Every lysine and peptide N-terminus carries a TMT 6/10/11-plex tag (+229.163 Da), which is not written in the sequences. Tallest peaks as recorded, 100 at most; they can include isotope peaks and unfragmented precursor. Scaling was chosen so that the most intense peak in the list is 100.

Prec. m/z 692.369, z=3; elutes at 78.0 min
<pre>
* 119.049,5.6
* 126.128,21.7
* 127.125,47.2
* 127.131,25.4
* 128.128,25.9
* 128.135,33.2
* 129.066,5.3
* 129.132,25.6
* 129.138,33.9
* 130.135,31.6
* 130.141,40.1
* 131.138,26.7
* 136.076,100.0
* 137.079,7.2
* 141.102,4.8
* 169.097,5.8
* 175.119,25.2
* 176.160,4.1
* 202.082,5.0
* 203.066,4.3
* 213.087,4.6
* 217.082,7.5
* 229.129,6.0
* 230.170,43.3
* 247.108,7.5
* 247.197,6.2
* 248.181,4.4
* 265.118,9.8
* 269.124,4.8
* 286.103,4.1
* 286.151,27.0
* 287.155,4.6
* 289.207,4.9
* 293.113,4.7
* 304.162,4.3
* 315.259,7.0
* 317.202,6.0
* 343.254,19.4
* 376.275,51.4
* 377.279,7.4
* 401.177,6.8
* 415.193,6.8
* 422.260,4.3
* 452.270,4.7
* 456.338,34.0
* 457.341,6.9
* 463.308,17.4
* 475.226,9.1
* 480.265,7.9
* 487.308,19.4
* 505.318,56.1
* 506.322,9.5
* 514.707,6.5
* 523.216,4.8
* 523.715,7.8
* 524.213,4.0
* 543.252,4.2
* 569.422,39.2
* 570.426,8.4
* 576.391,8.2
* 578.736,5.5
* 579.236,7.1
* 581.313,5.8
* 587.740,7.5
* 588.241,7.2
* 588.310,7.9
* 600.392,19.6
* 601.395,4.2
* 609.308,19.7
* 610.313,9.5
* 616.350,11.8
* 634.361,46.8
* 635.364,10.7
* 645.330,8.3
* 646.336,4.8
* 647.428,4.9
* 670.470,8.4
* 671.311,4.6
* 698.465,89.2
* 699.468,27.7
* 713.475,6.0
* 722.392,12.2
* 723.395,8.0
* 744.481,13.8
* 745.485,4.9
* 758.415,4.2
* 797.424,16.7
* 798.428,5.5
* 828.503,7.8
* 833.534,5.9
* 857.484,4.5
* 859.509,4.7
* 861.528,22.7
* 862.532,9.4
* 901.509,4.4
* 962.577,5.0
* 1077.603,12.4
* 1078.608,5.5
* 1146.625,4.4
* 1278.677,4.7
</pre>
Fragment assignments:
126.128  reporter
127.125  reporter
127.131  reporter
128.128  reporter
128.135  reporter
129.132  reporter
129.138  reporter
130.135  reporter
130.141  reporter
131.138  reporter
136.076  imm(Y)
137.079  imm(Y) M+1
202.082  SN internal
203.066  DS internal
217.082  TD internal
230.170  cleaved tag
247.108  YT-H2O internal
265.118  YT internal
293.113  EY internal
315.259  a1
343.254  b1
376.275  y1
377.279  y1 M+1
456.338  b2
457.341  b2 M+1
487.308  y2-H2O
505.318  y2
506.322  y2 M+1
569.422  b3
570.426  b3 M+1
616.350  y3-H2O
634.361  y3
635.364  y3 M+1
670.470  a4
698.465  b4
699.468  b4 M+1
797.424  y4
798.428  y4 M+1
833.534  a5
861.528  b5
862.532  b5 M+1
962.577  b6
1077.603  b7
1078.608  b7 M+1
1146.625  b8-H2O
1278.677  b9
Peptide: LLLEYTDSNYEEK [0.99]
Elemental formula: C88[13C]8H149N17[15N]2O31
Intensity explained: 72%
Backbone bonds with an ion: 11 of 12
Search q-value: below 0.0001
Neutral mass: 2074.085 Da
Residues whose order the peaks leave open: S8-N9

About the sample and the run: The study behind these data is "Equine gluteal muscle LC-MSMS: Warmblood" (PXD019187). Taxon: Equus caballus. Conditions of this sample: strain: Warmblood; material: gluteus medius muscle; mixed groups: myofibrillar myopathy and control horses in one TMT10 set; extract: RIPA buffer protein extract, tryptic peptides. Enzyme: trypsin. Measurements were performed with Q Exactive HF as the instrument.